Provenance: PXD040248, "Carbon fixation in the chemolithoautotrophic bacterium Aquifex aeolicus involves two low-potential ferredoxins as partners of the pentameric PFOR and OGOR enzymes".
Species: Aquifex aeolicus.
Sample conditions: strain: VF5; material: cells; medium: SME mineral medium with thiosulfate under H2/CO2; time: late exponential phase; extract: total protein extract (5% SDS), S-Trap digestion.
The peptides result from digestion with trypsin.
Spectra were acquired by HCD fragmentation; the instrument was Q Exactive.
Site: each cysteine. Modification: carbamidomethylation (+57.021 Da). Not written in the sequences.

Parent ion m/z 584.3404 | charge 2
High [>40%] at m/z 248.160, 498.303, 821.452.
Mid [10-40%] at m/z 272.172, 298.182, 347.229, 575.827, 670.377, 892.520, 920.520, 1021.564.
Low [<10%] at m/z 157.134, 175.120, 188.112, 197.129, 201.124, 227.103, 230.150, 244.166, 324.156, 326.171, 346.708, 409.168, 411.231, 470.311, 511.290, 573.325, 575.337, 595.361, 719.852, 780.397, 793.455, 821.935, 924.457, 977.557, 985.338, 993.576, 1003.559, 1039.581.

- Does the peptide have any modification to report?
  Modifications to report: none.

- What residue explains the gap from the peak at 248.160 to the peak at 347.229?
  The gap equals 99.069 and corresponds to valine (V), which has a residue mass of 99.068.

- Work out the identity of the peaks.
  y2 at 248.16, y3 at 347.23, y5 at 573.33, y6 at 670.38, b4 at 498.30, b5 at 595.36, b5^2 at 298.18, b6^2 at 346.71, b7 at 821.45, b7^2 at 411.23, b8 at 920.52, b9 at 1021.56, b9^2 at 511.29, y2-H2O at 230.15, b9-H2O at 1003.56, a4 at 470.31, a7 at 793.46, a8 at 892.52, a9 at 993.58, prec-H2O^2 at 575.34, prec-NH3^2 at 575.83, internal VT at 201.12, internal PE at 227.10, internal PPE at 324.16, internal PEV at 326.17

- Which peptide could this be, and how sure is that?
  REVLPPEVTK
P(correct): 99%

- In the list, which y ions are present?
  y2, y3, y5 and y6.

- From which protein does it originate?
  Transketolase (tkt, O67642), residues 622 to 631.

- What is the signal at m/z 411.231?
  That's b7^2 at m/z 411.231, in other words the first 7 residues (REVLPPE), charge 2+.